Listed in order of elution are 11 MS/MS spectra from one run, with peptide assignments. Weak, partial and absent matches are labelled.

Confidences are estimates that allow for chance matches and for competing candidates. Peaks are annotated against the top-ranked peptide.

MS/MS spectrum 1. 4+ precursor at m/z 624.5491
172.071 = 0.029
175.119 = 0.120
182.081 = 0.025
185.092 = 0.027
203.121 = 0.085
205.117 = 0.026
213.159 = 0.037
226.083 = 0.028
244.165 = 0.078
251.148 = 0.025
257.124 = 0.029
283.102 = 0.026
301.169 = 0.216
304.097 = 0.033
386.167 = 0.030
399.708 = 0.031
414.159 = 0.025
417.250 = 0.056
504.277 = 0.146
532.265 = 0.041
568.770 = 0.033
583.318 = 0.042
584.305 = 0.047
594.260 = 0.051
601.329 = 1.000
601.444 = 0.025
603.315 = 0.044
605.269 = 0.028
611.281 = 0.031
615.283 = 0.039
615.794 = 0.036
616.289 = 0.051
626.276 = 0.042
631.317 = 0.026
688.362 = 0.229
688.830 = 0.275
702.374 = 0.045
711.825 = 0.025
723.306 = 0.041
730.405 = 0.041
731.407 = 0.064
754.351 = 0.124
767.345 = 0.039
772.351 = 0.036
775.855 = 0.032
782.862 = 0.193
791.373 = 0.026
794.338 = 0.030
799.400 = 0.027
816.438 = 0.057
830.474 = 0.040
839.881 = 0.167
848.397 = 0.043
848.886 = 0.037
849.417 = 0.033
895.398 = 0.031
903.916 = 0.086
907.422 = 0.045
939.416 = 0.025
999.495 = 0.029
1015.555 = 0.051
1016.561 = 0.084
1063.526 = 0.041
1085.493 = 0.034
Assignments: 175.119: y1 +R; 504.277: y4 +SLE; 601.329: y5 +P; 301.169: y5²⁺; 688.362: y6 +S; 257.124: b3 +GAQ; 386.167: b4 +E; 594.260: b6 +AH; 723.306: b7 +E; 794.338: b8 +A; 907.422: b9 +I; 1063.526: b10 +R; 532.265: b10²⁺; 631.317: b12²⁺ +PT; 688.830: b13²⁺ +D; 754.351: b14²⁺ +M; 782.862: b15²⁺ +G; 839.881: b16²⁺ +N; 903.916: b17²⁺ +Q; 583.318: y5-H2O; 584.305: y5-NH3; 799.400: y7-NH3; 399.708: y7-H2O²⁺; 895.398: b17-NH3²⁺; 172.071: internal GN; 185.092: internal SP; 304.097: internal DMG
Peptide: GAQEAHEAIRPTDMGNQSPSLER selected as M+1, probability 0.99
Mods: none | Cleavages seen: 16 of 22 | Order not fixed by the main ion series: G1-Q3, A5-H6, P11-T12, S20-E22

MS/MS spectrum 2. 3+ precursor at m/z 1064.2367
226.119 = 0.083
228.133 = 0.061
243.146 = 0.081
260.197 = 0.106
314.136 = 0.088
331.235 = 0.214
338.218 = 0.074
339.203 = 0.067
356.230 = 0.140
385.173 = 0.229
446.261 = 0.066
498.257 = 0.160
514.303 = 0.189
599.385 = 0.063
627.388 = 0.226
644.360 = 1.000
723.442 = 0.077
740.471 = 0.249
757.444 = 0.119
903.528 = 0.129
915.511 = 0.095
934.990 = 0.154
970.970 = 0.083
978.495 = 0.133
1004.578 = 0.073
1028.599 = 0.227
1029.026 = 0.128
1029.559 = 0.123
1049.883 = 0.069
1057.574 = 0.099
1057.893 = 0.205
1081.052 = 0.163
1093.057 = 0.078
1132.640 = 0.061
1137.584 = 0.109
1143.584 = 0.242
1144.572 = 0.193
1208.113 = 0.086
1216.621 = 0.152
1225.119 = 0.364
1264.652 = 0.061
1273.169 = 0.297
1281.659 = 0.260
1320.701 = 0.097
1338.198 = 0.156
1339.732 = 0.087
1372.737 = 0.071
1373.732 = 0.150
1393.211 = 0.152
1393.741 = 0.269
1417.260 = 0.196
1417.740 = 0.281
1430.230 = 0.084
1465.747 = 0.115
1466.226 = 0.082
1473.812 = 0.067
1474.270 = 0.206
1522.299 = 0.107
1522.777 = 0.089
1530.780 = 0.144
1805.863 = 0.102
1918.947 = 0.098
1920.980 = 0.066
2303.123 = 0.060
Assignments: 260.197: y2 +IK; 331.235: y3 +A; 446.261: y4 +D; 644.360: y6 +PT; 757.444: y7 +I; 915.511: y9 +SA; 1028.599: y10 +I; 1372.737: y14; 934.990: y19²⁺; 978.495: y20²⁺ +S; 1029.026: y21²⁺ +T; 1093.057: y22²⁺ +Q; 1143.584: y23²⁺ +T; 1225.119: y24²⁺ +Y; 1281.659: y25²⁺ +L; 1338.198: y26²⁺ +L; 1373.732: y27²⁺ +A; 1417.260: y28²⁺ +S; 1530.780: y30²⁺ +NL; 243.146: b2 +KN; 356.230: b3 +L; 514.303: b5 +SA; 627.388: b6 +L; 740.471: b7 +L; 903.528: b8 +Y; 1004.578: b9 +T; 1132.640: b10 +Q; 1320.701: b12 +TS; 1081.052: b21²⁺; 1137.584: b22²⁺ +I; 1216.621: b24²⁺ +SA; 1273.169: b25²⁺ +I; 1522.299: y30-NH3²⁺; 226.119: b2-NH3; 338.218: b3-H2O; 339.203: b3-NH3; 723.442: b7-NH3; 1208.113: b24-NH3²⁺; 1264.652: b25-NH3²⁺; 599.385: a6; 1057.574: precursor-H2O³⁺; 1057.893: precursor-NH3³⁺; 228.133: internal NL; 314.136: internal PTD; 385.173: internal PTDA; 498.257: internal PTDAI
Peptide: KNLSALLYTQTSPGRGETGADISAIPTDAIK selected as M+2, probability 0.99
Mods: none | Cleavages seen: 20 of 30 | Order not fixed by the main ion series: P13-E17, T18-D21, S23-A24, P26-T27, I30-K31

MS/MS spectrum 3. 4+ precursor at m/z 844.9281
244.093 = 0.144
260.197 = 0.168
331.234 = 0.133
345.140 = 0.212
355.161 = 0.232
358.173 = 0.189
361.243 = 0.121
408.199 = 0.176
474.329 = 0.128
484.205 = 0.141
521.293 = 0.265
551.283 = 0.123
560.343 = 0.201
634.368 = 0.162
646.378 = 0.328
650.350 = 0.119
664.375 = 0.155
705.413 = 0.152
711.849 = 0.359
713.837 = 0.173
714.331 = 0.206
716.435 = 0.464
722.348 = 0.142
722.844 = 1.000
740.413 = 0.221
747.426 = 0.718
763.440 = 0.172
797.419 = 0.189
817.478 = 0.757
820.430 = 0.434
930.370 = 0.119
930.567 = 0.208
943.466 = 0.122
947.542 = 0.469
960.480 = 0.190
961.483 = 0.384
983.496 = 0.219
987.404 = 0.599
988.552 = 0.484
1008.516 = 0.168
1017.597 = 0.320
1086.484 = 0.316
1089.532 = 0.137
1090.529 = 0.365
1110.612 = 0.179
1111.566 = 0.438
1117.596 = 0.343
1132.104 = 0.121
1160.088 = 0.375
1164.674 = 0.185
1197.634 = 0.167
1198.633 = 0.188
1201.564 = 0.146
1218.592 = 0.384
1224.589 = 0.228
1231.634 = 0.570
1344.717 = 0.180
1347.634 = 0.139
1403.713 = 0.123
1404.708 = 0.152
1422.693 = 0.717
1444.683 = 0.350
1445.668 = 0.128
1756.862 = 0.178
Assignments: 331.234: y3 +LAK; 560.343: y6 +TAG; 716.435: y8 +GV; 817.478: y9 +T; 930.567: y10 +I; 1017.597: y11 +S; 1164.674: y12 +F; 1132.104: y22²⁺; 358.173: b3 +TQQ
Peptide: TQQFAASYGGTN[+0.9840]GITVNKDQQFSITGVTAGLAK selected as M+2, probability 0.70; else TQQFAASYGGTNGITVN[+0.9840]KDQQFSITGVTAGLAK selected as M+2, probability 0.10

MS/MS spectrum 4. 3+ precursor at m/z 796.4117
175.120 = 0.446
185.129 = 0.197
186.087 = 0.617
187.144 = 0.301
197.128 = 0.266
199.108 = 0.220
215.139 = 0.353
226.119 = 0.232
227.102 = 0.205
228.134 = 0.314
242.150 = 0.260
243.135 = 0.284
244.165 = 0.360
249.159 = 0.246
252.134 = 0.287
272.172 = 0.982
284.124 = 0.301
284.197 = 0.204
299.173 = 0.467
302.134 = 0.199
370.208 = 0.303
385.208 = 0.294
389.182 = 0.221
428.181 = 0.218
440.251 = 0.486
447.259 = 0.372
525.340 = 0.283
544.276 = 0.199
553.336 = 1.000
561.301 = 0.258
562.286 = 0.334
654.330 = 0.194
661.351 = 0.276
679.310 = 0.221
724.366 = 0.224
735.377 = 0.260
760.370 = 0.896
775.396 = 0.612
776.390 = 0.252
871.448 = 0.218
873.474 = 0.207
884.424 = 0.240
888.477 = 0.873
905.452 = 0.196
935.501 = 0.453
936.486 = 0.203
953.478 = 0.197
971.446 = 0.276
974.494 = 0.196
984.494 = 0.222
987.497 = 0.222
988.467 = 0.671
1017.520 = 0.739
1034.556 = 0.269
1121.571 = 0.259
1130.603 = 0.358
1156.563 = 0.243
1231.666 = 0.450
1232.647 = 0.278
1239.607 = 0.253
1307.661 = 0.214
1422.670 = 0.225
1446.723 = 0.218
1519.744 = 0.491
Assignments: 562.286: y5; 661.351: y6 +V; 775.396: y7 +N; 888.477: y8 +L; 1017.520: y9 +E; 1130.603: y10 +I; 284.197: b3 +LGI; 447.259: b4 +Y; 561.301: b5 +N; 988.467: b9; 1156.563: b11 +PA; 871.448: y8-NH3; 905.452: y17-NH3²⁺; 544.276: b5-NH3; 971.446: b9-NH3; 1239.607: b12-H2O
Peptide: LGIYNPN[+0.9840]TNPATIELNVDNSVK, probability 0.45; else LGIYNPNTN[+0.9840]PATIELNVDNSVK, probability 0.40
The site of the modification is ambiguous.

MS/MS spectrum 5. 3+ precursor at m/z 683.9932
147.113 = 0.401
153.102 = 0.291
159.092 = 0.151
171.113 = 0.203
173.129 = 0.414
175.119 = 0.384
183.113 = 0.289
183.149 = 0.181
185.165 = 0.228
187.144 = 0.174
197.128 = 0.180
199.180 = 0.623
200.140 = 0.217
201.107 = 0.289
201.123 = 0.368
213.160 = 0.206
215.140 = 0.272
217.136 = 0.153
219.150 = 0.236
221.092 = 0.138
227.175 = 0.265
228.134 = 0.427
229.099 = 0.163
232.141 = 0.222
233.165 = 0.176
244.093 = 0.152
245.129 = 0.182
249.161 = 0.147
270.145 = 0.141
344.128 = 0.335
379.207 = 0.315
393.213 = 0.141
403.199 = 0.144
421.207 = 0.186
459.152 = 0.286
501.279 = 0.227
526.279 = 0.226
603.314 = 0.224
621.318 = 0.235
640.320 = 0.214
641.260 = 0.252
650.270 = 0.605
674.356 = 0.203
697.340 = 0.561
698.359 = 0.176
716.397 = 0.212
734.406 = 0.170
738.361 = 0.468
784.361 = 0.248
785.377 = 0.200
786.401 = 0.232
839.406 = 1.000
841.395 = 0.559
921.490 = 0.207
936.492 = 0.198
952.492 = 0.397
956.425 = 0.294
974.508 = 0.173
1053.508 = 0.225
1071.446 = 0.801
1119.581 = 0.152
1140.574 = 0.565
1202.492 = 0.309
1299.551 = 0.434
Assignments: 175.119: y1 +R; 232.141: y2 +G; 379.207: y3 +F; 526.279: y4 +F; 640.320: y5 +N; 697.340: y6 +G; 784.361: y7 +S; 841.395: y8 +G; 421.207: y8²⁺; 956.425: y9 +D; 1071.446: y10 +D; 201.123: b2 +VT; 621.318: b6; 734.406: b7 +I; 183.113: b2-H2O; 270.145: b3-H2O; 603.314: b6-H2O; 716.397: b7-H2O; 173.129: a2
Peptide: VTSLGYIPM[+15.9949]DDGSGNFFGR selected as M+1, probability 0.90
Mods: oxidation on M9 | Cleavages seen: 13 of 18 | Order not fixed by the main ion series: V1-T2, S3-Y6, P8-M9

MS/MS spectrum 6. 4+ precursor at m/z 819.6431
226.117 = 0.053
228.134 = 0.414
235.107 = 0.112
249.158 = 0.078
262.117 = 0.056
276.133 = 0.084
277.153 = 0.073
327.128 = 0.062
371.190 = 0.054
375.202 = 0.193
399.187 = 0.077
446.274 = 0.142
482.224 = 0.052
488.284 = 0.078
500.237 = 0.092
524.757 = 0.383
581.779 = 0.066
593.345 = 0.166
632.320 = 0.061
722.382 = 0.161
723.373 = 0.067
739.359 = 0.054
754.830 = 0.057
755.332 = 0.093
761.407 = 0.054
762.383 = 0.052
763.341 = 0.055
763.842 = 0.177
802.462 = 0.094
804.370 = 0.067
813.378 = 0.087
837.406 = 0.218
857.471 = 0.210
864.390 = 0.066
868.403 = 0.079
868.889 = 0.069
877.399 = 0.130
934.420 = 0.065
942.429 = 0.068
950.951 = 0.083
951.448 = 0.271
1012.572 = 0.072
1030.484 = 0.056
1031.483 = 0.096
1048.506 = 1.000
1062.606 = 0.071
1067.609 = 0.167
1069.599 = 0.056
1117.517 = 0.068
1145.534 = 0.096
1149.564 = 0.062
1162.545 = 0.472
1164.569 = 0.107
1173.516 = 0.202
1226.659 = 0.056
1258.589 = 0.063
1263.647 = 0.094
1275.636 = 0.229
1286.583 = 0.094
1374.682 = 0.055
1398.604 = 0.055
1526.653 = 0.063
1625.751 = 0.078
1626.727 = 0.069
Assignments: 446.274: y4; 593.345: y5 +F; 722.382: y6 +E; 837.406: y7 +D; 951.448: y8 +N; 1048.506: y9 +P; 524.757: y9²⁺; 1162.545: y10 +N; 581.779: y10²⁺; 1275.636: y11 +I; 1374.682: y12 +V; 228.134: b2 +IN; 375.202: b3 +F; 864.390: b8; 1526.653: b14; 763.842: b14²⁺; 1625.751: b15 +V; 813.378: b15²⁺; 877.399: b16²⁺ +Q; 950.951: b17²⁺ +F; 934.420: y8-NH3; 1030.484: y9-H2O; 1031.483: y9-NH3; 1145.534: y10-NH3; 1258.589: y11-NH3; 754.830: b14-H2O²⁺; 755.332: b14-NH3²⁺; 804.370: b15-H2O²⁺; 868.403: b16-H2O²⁺; 868.889: b16-NH3²⁺; 942.429: b17-NH3²⁺; 262.117: internal NF; 276.133: internal QF; 327.128: internal PND; 488.284: internal QFVI
Peptide: INFTDGDTKFDTNGVQFVINPNDEFGLTR selected as M+1, probability 0.95
Mods: none | Cleavages seen: 15 of 28 | Order not fixed by the main ion series: I1-N2, T4-T8, K9-G14, G26-R29

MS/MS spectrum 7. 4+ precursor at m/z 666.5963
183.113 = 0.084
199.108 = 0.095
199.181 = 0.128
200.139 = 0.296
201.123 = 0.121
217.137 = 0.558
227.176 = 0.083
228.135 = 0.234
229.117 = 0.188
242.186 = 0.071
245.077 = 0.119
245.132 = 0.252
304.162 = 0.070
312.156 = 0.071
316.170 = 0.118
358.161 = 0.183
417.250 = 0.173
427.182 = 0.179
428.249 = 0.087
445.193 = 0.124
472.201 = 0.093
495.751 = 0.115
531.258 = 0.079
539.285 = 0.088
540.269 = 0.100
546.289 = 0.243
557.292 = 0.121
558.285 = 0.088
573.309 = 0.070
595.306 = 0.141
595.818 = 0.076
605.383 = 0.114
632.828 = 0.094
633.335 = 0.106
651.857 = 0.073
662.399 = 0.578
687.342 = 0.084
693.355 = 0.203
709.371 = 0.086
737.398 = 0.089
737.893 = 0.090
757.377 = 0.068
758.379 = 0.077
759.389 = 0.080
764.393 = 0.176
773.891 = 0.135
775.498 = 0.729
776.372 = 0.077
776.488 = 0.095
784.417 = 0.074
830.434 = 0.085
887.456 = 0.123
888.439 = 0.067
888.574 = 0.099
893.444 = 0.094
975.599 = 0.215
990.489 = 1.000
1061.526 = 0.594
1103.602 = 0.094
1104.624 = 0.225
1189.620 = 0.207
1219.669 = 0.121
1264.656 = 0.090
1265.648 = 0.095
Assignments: 304.162: y2 +ER; 417.250: y3 +I; 546.289: y4 +E; 693.355: y5 +F; 764.393: y6 +A; 893.444: y7 +E; 990.489: y8 +P; 495.751: y8²⁺; 1061.526: y9 +A; 1189.620: y10 +K; 651.857: y11²⁺ +I; 709.371: y12²⁺ +D; 773.891: y13²⁺ +E; 830.434: y14²⁺ +L; 887.456: y15²⁺ +N; 633.335: y23⁴⁺; 245.132: b2 +MI; 316.170: b3 +A; 757.377: b8-H2O; 217.137: a2; 199.108: internal PT; 200.139: internal KA; 201.123: internal DI-CO; 228.135: internal IN; 229.117: internal DI; 242.186: internal IK; 245.077: internal ED; 358.161: internal LED; 428.249: internal DIKA; 472.201: internal NLED; 758.379: b8-H2O isotope; 759.389: b8-H2O 2nd isotope
Peptide: MIAPTFGGINLEDIKAPEAFEIER selected as M+2, probability 0.99
Mods: none | Cleavages seen: 17 of 23 | Order not fixed by the main ion series: P4-I9, E23-R24

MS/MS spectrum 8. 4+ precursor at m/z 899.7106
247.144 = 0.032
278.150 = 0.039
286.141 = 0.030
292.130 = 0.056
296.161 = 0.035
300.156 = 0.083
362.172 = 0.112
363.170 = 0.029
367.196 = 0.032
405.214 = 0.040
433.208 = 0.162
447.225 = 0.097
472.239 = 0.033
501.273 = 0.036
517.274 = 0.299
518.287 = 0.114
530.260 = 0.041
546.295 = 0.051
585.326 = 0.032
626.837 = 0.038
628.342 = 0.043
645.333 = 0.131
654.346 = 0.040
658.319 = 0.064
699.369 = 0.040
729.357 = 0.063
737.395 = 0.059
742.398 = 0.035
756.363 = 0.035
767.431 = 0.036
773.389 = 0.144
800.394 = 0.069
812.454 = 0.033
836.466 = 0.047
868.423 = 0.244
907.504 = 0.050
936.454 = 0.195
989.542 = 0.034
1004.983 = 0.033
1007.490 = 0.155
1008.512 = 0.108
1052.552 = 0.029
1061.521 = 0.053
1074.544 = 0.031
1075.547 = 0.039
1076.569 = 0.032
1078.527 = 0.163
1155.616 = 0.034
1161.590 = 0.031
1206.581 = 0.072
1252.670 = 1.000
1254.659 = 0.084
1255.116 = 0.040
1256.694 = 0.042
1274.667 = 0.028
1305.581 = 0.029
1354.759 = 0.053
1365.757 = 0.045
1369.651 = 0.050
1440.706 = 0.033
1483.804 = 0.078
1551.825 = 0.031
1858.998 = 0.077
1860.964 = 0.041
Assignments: 517.274: y5; 645.333: y6 +Q; 773.389: y7 +Q; 936.454: y8 +Y; 1007.490: y9 +A; 1078.527: y10 +A; 1206.581: y11 +Q; 1369.651: y12 +Y; 1440.706: y13 +A; 868.423: y16²⁺ +PPT; 472.239: b5; 585.326: b6 +L; 628.342: b12²⁺; 1354.759: b13 +V; 1483.804: b14 +E; 742.398: b14²⁺; 1858.998: b17 +LFN[+0.9840]; 756.363: y7-NH3; 654.346: b7-H2O; 767.431: b8-H2O; 278.150: internal PPT-H2O; 296.161: internal PPT; 367.196: internal PPTA; 433.208: internal PTAY; 530.260: internal PPTAY; 658.319: internal PPTAYQ
Peptide: ALATDLSILNKDVELFN[+0.9840]PPTAYQAAYQQPTGSR selected as M+2, probability 0.80; else ALATDLSILNKDVELFNPPTAYQAAYQQPTGSR selected as M+3, probability 0.10
Either deamidation, or the instrument picked a heavier isotope.

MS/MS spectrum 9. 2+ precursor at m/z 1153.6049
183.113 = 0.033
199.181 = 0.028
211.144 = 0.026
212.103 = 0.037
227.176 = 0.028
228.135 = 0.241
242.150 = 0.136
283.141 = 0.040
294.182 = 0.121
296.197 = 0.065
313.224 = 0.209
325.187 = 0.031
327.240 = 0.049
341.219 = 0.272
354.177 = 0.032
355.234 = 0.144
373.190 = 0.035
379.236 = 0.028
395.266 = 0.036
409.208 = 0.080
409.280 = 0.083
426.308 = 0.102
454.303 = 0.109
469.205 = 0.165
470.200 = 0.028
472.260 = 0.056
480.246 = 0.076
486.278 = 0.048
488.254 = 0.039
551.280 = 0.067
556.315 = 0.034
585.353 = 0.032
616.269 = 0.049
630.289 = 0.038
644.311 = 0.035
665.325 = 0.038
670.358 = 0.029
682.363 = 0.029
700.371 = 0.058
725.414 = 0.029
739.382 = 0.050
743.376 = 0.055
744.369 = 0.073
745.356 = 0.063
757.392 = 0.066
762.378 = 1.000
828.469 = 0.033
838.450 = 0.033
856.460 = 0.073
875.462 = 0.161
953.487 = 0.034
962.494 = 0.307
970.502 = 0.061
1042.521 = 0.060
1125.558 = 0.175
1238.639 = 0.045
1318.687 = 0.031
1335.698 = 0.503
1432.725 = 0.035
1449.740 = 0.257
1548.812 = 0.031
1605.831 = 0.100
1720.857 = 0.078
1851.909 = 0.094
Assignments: 294.182: y2 +FK; 409.208: y3 +D; 480.246: y4 +A; 551.280: y5 +A; 665.325: y6 +N; 762.378: y7 +P; 875.462: y8 +L; 962.494: y9 +S; 1125.558: y10 +Y; 1238.639: y11 +L; 1335.698: y12 +P; 1449.740: y13 +N; 1548.812: y14 +V; 1605.831: y15 +G; 1720.857: y16 +D; 1851.909: y17 +M; 228.135: b3 +VGA; 341.219: b4 +L; 454.303: b5 +I; 700.371: b7 +MD; 757.392: b8 +G; 856.460: b9 +V; 970.502: b10 +N; 744.369: y7-H2O; 745.356: y7-NH3; 682.363: b7-H2O; 739.382: b8-H2O; 838.450: b9-H2O; 313.224: a4; 426.308: a5; 828.469: a9; 199.181: internal LI-CO; 211.144: internal PL; 212.103: internal NP; 227.176: internal LI; 242.150: internal GAL; 283.141: internal PNA; 325.187: internal NPL; 354.177: internal PNAA; 355.234: internal GALI; 469.205: internal PNAAD; 488.254: internal NPLY; 616.269: internal PNAADF
Peptide: VGALIMDGVNPLYSLPNAADFK selected as M+1, probability 0.99
Mods: none | Cleavages seen: 18 of 21 | Order not fixed by the main ion series: V1-A3, F21-K22

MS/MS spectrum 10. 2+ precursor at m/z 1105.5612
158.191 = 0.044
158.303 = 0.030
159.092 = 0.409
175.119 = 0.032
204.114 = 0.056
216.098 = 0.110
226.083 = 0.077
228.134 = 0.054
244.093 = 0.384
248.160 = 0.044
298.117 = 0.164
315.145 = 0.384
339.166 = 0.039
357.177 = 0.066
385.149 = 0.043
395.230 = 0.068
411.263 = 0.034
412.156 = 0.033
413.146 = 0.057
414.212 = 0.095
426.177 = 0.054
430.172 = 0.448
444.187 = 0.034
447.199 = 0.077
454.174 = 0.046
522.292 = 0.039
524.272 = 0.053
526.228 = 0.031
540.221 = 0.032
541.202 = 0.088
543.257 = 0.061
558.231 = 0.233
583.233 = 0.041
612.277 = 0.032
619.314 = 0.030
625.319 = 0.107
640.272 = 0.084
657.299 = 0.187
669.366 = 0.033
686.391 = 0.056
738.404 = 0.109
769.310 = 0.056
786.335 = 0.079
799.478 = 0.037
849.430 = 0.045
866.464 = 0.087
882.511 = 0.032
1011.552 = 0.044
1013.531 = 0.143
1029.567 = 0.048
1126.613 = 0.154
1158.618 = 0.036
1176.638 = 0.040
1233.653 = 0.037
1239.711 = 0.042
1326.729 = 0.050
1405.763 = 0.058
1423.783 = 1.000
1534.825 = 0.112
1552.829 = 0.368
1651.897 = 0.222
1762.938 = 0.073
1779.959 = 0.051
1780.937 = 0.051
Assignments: 248.160: y2 +TK; 395.230: y3 +F; 524.272: y4 +E; 625.319: y5 +T; 738.404: y6 +L; 866.464: y7 +Q; 1013.531: y8 +F; 1126.613: y9 +L; 1326.729: y11 +SI; 1423.783: y12 +P; 1552.829: y13 +E; 1651.897: y14 +V; 1779.959: y15 +Q; 244.093: b2 +NE; 430.172: b3 +W; 558.231: b4 +Q; 657.299: b5 +V; 786.335: b6 +E; 849.430: y7-NH3; 1405.763: y12-H2O; 1534.825: y13-H2O; 1762.938: y15-NH3; 226.083: b2-H2O; 413.146: b3-NH3; 540.221: b4-H2O; 541.202: b4-NH3; 640.272: b5-NH3; 769.310: b6-NH3; 216.098: a2; 228.134: internal QV; 315.145: internal WQ; 339.166: internal QVE-H2O; 357.177: internal QVE; 411.263: internal PSIL; 414.212: internal WQV; 426.177: internal EWQ-H2O; 444.187: internal EWQ; 543.257: internal EWQV; 686.391: internal PSILFQ; 159.092: imm. W
Peptide: NEWQVEPSILFQLTEFTK selected as M+1, probability 0.99
Mods: none | Cleavages seen: 14 of 17 | Order not fixed by the main ion series: N1-E2, S8-I9, T17-K18

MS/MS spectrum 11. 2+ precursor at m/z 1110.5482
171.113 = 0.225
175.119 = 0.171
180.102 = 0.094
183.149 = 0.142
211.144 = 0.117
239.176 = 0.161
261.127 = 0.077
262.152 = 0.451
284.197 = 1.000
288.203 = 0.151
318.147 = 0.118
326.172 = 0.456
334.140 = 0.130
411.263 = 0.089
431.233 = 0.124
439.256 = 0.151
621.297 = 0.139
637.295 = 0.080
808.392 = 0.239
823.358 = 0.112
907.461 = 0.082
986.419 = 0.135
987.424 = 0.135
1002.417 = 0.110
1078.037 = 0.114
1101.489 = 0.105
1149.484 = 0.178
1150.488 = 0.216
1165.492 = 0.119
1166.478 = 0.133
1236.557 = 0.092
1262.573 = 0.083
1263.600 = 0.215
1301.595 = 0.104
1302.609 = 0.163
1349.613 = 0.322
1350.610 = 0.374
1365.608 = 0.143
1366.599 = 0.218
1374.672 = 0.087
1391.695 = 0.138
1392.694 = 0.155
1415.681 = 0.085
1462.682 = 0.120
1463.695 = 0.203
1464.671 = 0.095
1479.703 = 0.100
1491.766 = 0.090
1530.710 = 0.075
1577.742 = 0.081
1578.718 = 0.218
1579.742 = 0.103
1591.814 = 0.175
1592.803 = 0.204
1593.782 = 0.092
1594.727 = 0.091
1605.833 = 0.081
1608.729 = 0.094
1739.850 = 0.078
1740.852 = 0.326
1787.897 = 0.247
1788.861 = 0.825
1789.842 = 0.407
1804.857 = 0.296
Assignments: 175.119: y1 +R; 262.152: y2 +S; 621.297: y5 +LMD; 823.358: y7 +SD; 986.419: y8 +Y; 1149.484: y9 +Y; 1262.573: y10 +L; 1349.613: y11 +S; 1462.682: y12 +I; 1577.742: y13 +D; 171.113: b2 +GL; 284.197: b3 +L; 431.233: b4 +M[+15.9949]; 1579.742: b14-H2O; 326.172: internal PLD; 439.256: internal PLDI; 987.424: y8 isotope; 1150.488: y9 isotope; 1350.610: y11 isotope; 1463.695: y12 isotope
Peptide: GLLM[+15.9949]PLDISLYYSDLMDSR selected as M+2, probability 0.99
Mods: oxidation on M4 | Cleavages seen: 13 of 18 | Order not fixed by the main ion series: G1-L2, P5-L6, S13-D14, L15-D17

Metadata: Species of origin: Maribacter sp. MAR_2009_72. Sample details: strain: MAR_2009_72 (DSM 29384); material: cells; medium: HaHa_100V with 0.3 g/L casamino acids; treatment: galactose; dose: 2 g/L; time: harvest at OD600 0.25. The peptides come from proteins digested with trypsin. Instrument: Q Exactive HF; fragmentation: HCD.